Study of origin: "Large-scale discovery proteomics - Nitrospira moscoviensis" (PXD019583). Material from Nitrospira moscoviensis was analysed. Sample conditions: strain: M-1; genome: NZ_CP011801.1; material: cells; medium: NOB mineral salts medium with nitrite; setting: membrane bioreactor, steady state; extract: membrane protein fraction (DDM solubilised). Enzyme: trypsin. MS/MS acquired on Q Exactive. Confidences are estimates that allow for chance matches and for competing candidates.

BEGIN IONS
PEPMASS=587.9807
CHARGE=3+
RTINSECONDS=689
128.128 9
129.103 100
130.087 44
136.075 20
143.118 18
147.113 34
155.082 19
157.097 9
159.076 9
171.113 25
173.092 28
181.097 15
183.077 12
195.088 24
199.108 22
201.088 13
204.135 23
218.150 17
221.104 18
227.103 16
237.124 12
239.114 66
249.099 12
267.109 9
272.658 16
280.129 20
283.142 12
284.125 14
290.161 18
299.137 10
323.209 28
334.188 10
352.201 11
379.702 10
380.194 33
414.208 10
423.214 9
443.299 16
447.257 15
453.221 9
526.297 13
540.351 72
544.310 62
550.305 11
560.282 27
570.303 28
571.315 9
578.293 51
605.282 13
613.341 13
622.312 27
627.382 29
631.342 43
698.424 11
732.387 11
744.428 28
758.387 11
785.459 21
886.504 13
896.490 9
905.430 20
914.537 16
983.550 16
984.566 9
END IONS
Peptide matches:
1. KGHGNQPEGILSPGGSVK, probability 0.90
Mods: none; Molecular formula: C75H124N24O25; Monoisotopic mass: 1760.9169 Da; Protein: Multi-ubiquitin domain-containing protein (NITMOv2_1586, A0A0K2GAN8); Species: Nitrospira moscoviensis; Measured neutral mass: 1760.920 Da
Annotation:
| m/z | ion |
|---|---|
| 129.103 | y1-H2O |
| 239.114 | b5-NH3++ |
| 544.310 | y6 |
| 130.087 | y1-NH3 |
| 631.342 | y7 |
| 147.113 | y1 |
| 744.428 | y8 |
| 622.312 | b6 |
| 905.430 | b9 |
| 914.537 | y10 |
| 272.658 | y6++ |
| 447.257 | y5 |
| 284.125 | internal PEG |
| 526.297 | y6-H2O |
| 613.341 | y7-H2O |
| 605.282 | b6-NH3 |
| 299.137 | internal SPGG |
| 453.221 | b9++ |